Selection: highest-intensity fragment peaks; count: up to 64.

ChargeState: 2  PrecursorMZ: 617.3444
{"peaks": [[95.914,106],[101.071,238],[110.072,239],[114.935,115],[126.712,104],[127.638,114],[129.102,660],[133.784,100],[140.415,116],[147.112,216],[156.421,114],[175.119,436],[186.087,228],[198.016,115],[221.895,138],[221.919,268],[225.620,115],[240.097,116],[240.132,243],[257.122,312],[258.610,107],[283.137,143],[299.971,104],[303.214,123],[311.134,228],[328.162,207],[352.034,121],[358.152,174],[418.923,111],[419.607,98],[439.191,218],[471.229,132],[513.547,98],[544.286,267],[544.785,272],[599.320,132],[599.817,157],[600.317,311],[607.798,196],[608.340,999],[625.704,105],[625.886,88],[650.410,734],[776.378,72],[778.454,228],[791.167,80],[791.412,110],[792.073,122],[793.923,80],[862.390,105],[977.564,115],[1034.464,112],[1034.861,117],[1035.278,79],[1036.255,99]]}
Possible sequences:
1. QGAAQQPHLRK (0.99)
Share of listed intensity explained: 51%
Bond coverage: 7 of 10
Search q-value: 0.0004
Fragment ions:
101.071,a1
110.072,Imm-H
129.102,y1-H2O
147.112,y1
186.087,b2
240.097,b3-NH3
257.122,b3
303.214,y2
311.134,b4-NH3
328.162,b4
439.191,b5-NH3
544.286,b10²⁺
544.785,b10²⁺ iso1
608.340,parent-H2O²⁺
650.410,y5
778.454,y6
977.564,y8

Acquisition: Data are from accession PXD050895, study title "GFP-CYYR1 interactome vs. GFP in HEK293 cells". This sample is of Homo sapiens origin. Sample conditions: strain: HEK293; material: cell lysate; extract: GFP-Trap affinity pull-down. Enzymatic digestion was performed using trypsin. Instrument: Q Exactive HF-X, HCD.